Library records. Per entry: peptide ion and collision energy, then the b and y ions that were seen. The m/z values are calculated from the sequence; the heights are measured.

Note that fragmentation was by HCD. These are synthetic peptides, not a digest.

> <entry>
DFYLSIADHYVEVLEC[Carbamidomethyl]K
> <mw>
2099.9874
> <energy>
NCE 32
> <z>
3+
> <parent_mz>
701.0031
| mass | height | Annotation |
| ----- | ----- | ----- |
| 147.113 | 18 | y1 |
| 263.103 | 100 | b2 |
| 307.143 | 80 | y2 |
| 426.166 | 40 | b3 |
| 436.186 | 25 | y3 |
| 549.270 | 22 | y4 |
| 588.790 | 22 | y9++ |
| 646.303 | 15 | y10++ |
| 648.339 | 18 | y5 |
| 681.822 | 27 | y11++ |
| 738.364 | 20 | y12++ |
| 739.366 | 10 | b6 |
| 777.381 | 20 | y6 |
| 781.880 | 88 | y13++ |
| 838.422 | 48 | y14++ |
| 876.450 | 22 | y7 |
| 919.953 | 43 | y15++ |
| 1039.513 | 32 | y8 |
| 1176.572 | 12 | y9 |
| 1291.599 | 15 | y10 |
| 1362.636 | 12 | y11 |

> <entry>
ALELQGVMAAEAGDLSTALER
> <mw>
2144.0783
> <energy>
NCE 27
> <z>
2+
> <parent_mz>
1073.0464
| mass | height | Annotation |
| ----- | ----- | ----- |
| 175.119 | 7 | y1 |
| 185.128 | 15 | b2 |
| 304.162 | 7 | y2 |
| 314.171 | 29 | b3 |
| 417.246 | 10 | y3 |
| 427.255 | 19 | b4 |
| 488.283 | 6 | y4 |
| 555.314 | 15 | b5 |
| 581.291 | 6 | y11++ |
| 589.330 | 8 | y5 |
| 612.335 | 14 | b6 |
| 676.362 | 18 | y6 |
| 711.404 | 34 | b7 |
| 789.446 | 17 | y7 |
| 842.444 | 17 | b8 |
| 859.923 | 14 | y17++ |
| 904.473 | 10 | y8 |
| 913.481 | 19 | b9 |
| 916.465 | 11 | y18++ |
| 961.495 | 53 | y9 |
| 984.518 | 14 | b10 |
| 1032.532 | 53 | y10 |
| 1113.561 | 10 | b11 |
| 1161.575 | 52 | y11 |
| 1184.598 | 7 | b12 |
| 1232.612 | 76 | y12 |
| 1241.620 | 1 | b13 |
| 1303.649 | 70 | y13 |
| 1434.689 | 100 | y14 |
| 1533.758 | 10 | y15 |
| 1590.779 | 43 | y16 |
| 1718.838 | 7 | y17 |

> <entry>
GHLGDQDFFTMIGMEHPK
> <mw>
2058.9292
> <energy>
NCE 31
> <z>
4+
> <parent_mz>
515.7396
| mass | height | Annotation |
| ----- | ----- | ----- |
| 147.113 | 10 | y1 |
| 195.088 | 28 | b2 |
| 244.166 | 25 | y2 |
| 304.643 | 3 | b6++ |
| 308.172 | 15 | b3 |
| 321.157 | 3 | y5++ |
| 349.668 | 4 | y6++ |
| 362.156 | 21 | b7++ |
| 365.193 | 7 | b4 |
| 381.224 | 10 | y3 |
| 397.528 | 3 | y10+++ |
| 406.210 | 7 | y7++ |
| 471.730 | 7 | y8++ |
| 480.220 | 26 | b5 |
| 510.267 | 11 | y4 |
| 522.254 | 16 | y9++ |
| 595.788 | 10 | y10++ |
| 608.279 | 14 | b6 |
| 641.308 | 11 | y5 |
| 698.329 | 100 | y6 |
| 723.306 | 58 | b7 |
| 811.413 | 53 | y7 |
| 870.374 | 15 | b8 |
| 942.454 | 19 | y8 |
| 1017.442 | 4 | b9 |
| 1043.501 | 16 | y9 |

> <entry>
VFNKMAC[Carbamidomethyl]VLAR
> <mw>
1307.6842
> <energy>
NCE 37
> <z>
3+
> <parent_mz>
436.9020
| mass | height | Annotation |
| ----- | ----- | ----- |
| 175.119 | 49 | y1 |
| 246.156 | 20 | y2 |
| 247.144 | 6 | b2 |
| 345.192 | 1 | y6++ |
| 359.240 | 35 | y3 |
| 361.187 | 7 | b3 |
| 458.309 | 25 | y4 |
| 474.760 | 7 | y8++ |
| 475.733 | 1 | b8++ |
| 531.781 | 2 | y9++ |
| 618.339 | 34 | y5 |
| 620.323 | 3 | b5 |
| 689.376 | 100 | y6 |
| 820.417 | 85 | y7 |
| 948.512 | 15 | y8 |
| 1062.555 | 2 | y9 |

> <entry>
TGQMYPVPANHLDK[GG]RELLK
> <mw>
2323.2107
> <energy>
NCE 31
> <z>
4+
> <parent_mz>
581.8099
| mass | height | Annotation |
| ----- | ----- | ----- |
| 147.113 | 7 | y1 |
| 159.076 | 8 | b2 |
| 260.197 | 3 | y2 |
| 287.135 | 14 | b3 |
| 418.175 | 5 | b4 |
| 450.785 | 6 | y6++ |
| 516.627 | 15 | y12+++ |
| 564.840 | 1 | y8++ |
| 581.239 | 8 | b5 |
| 633.370 | 5 | y9++ |
| 636.355 | 2 | y15+++ |
| 678.292 | 3 | b6 |
| 690.391 | 8 | y10++ |
| 725.910 | 7 | y11++ |
| 774.436 | 100 | y12++ |
| 823.970 | 7 | y13++ |
| 872.497 | 11 | y14++ |
| 900.562 | 7 | y6 |
| 954.029 | 1 | y15++ |
| 1015.589 | 4 | y7 |
| 1128.674 | 3 | y8 |

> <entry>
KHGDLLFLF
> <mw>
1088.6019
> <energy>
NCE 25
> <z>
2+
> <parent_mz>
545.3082
| mass | height | Annotation |
| ----- | ----- | ----- |
| 166.086 | 40 | y1 |
| 266.161 | 4 | b2 |
| 279.170 | 40 | y2 |
| 332.692 | 2 | b6++ |
| 406.227 | 37 | b7++ |
| 426.239 | 5 | y3 |
| 438.210 | 2 | b4 |
| 462.769 | 66 | b8++ |
| 551.294 | 4 | b5 |
| 664.378 | 25 | b6 |
| 811.446 | 100 | b7 |
| 924.530 | 48 | b8 |

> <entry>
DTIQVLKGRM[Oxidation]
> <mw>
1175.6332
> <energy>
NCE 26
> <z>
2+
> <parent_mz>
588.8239
| mass | height | Annotation |
| ----- | ----- | ----- |
| 166.053 | 9 | y1 |
| 217.082 | 26 | b2 |
| 322.154 | 6 | y2 |
| 330.166 | 21 | b3 |
| 360.215 | 4 | y6++ |
| 379.176 | 78 | y3 |
| 424.245 | 58 | y7++ |
| 458.225 | 51 | b4 |
| 480.787 | 72 | y8++ |
| 506.301 | 40 | b9++ |
| 507.271 | 59 | y4 |
| 531.310 | 65 | y9++ |
| 620.355 | 100 | y5 |
| 670.377 | 15 | b6 |
| 719.423 | 70 | y6 |
| 847.482 | 51 | y7 |
| 960.566 | 5 | y8 |
| 1011.595 | 4 | b9 |

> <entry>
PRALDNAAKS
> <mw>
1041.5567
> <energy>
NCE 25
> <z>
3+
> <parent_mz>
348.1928
| mass | height | Annotation |
| ----- | ----- | ----- |
| 106.050 | 38 | y1 |
| 219.645 | 25 | b4++ |
| 234.145 | 52 | y2 |
| 254.161 | 43 | b2 |
| 277.158 | 94 | b5++ |
| 305.182 | 74 | y3 |
| 325.198 | 42 | b3 |
| 334.180 | 39 | b6++ |
| 376.219 | 49 | y4 |
| 438.282 | 45 | b4 |
| 490.262 | 16 | y5 |
| 553.309 | 100 | b5 |
| 605.289 | 21 | y6 |
| 667.352 | 79 | b6 |
| 738.389 | 13 | b7 |

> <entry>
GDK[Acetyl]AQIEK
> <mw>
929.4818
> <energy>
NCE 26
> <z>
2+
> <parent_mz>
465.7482
| mass | height | Annotation |
| ----- | ----- | ----- |
| 147.113 | 29 | y1 |
| 173.056 | 16 | b2 |
| 276.155 | 26 | y2 |
| 343.161 | 53 | b3 |
| 379.724 | 55 | y6++ |
| 389.239 | 27 | y3 |
| 414.198 | 12 | b4 |
| 437.237 | 12 | y7++ |
| 517.298 | 31 | y4 |
| 542.257 | 8 | b5 |
| 588.335 | 100 | y5 |
| 655.341 | 6 | b6 |
| 758.441 | 35 | y6 |
| 784.384 | 3 | b7 |

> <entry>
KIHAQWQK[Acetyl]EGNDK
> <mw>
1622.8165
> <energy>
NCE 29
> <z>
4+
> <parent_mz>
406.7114
| mass | height | Annotation |
| ----- | ----- | ----- |
| 127.087 | 35 | b3+++ |
| 147.113 | 33 | y1 |
| 225.645 | 4 | b4++ |
| 242.186 | 3 | b2 |
| 262.140 | 35 | y2 |
| 289.674 | 4 | b5++ |
| 354.866 | 2 | b8+++ |
| 366.680 | 4 | y6++ |
| 376.183 | 10 | y3 |
| 379.245 | 16 | b3 |
| 382.714 | 29 | b6++ |
| 433.204 | 100 | y4 |
| 446.743 | 56 | b7++ |
| 450.282 | 6 | b4 |
| 531.796 | 8 | b8++ |
| 562.247 | 46 | y5 |
| 578.341 | 21 | b5 |
| 732.352 | 8 | y6 |
| 764.420 | 16 | b6 |
| 892.479 | 11 | b7 |